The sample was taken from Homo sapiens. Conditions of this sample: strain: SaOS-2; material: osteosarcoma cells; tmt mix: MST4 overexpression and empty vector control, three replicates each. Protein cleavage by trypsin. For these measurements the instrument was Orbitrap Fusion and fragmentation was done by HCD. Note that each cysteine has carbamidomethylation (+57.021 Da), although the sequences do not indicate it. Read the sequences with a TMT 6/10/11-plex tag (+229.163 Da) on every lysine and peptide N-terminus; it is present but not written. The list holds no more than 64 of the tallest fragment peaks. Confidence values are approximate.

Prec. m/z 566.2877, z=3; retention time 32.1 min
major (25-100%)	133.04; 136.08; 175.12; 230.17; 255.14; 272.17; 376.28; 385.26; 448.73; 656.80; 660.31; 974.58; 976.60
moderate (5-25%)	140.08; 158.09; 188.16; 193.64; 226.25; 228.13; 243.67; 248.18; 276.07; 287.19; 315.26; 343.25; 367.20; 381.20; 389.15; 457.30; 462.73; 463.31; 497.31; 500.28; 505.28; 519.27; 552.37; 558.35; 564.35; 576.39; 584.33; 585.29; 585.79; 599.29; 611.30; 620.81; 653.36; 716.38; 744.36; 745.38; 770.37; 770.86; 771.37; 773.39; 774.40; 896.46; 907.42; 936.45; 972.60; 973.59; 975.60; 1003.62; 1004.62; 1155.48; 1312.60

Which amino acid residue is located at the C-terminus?
R, arginine.

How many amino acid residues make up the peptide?
11 residues.

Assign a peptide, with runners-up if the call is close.
RQSCYLCDLPR
Confidence: 99%

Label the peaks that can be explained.
175.12 is y1, 272.17 is y2, 385.26 is y3, 500.28 is y4, 660.31 is y5, 773.39 is y6, 193.64 is b1++, 381.20 is b4++, 462.73 is b5++, 519.27 is b6++, 599.29 is b7++, 1312.60 is b8, 656.80 is b8++, 158.09 is y1-NH3, 255.14 is y2-NH3, 497.31 is b2-NH3, 584.33 is b3-NH3, 744.36 is b4-NH3, 276.07 is int(CD), 389.15 is int(LCD), 133.04 is imm C(cam), 136.08 is imm Y, 230.17 is whole tag